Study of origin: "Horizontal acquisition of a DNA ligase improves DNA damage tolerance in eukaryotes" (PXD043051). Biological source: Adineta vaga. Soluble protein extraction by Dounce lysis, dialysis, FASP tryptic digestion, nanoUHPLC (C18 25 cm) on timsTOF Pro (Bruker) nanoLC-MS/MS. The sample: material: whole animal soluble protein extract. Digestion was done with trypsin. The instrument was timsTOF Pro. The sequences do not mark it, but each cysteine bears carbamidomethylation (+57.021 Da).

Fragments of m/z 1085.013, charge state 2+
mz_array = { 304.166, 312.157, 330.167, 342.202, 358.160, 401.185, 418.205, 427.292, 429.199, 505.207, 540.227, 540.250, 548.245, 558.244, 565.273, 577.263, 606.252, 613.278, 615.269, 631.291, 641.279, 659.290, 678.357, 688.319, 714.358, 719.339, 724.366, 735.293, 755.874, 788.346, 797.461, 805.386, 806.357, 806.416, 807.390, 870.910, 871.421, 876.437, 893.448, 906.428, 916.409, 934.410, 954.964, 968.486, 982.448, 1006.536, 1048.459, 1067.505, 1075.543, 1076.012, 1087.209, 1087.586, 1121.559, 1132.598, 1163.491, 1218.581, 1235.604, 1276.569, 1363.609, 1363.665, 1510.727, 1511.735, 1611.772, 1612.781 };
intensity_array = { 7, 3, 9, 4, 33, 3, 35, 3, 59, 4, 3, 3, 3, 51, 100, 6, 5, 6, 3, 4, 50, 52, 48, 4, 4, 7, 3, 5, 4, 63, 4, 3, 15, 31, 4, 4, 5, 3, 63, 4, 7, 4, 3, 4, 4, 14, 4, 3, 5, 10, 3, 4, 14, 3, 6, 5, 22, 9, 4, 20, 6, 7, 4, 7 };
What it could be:
* [+42.0106]-SDLAETFQNDISQIFNER [very strong]
PTMs: acetylation on the N-terminus
Theoretical neutral mass: 2168.0022 Da
Share of listed intensity explained: 88%
Bond coverage: 14 of 17
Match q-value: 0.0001
Precursor neutral mass: 2168.011 Da
Stretches of unproven order: S1-L3, E17-R18
Ion assignments:
y2 304.17
a3 330.17
b3 358.16
y3-NH3 401.19
y3 418.21
b4 429.20
internal-FQND 505.21
b5-H2O 540.23
y4-NH3 548.25
b5 558.24
y4 565.27
a6 631.29
b6-H2O 641.28
b6 659.29
y5 678.36
y12^2+ 755.87
b7-H2O 788.35
b7 806.36
y6 806.42
y14^2+ 870.91
y7 893.45
y15^2+ 906.43
b8-H2O 916.41
b8 934.41
y8 1006.54
b9 1048.46
parent-H2O^2+ 1076.01
y9 1121.56
b10 1163.49
y10-NH3 1218.58
y10 1235.60
b11 1276.57
b12 1363.61
y11 1363.67
y12 1510.73
y12 13C 1511.74
y13 1611.77
y13 13C 1612.78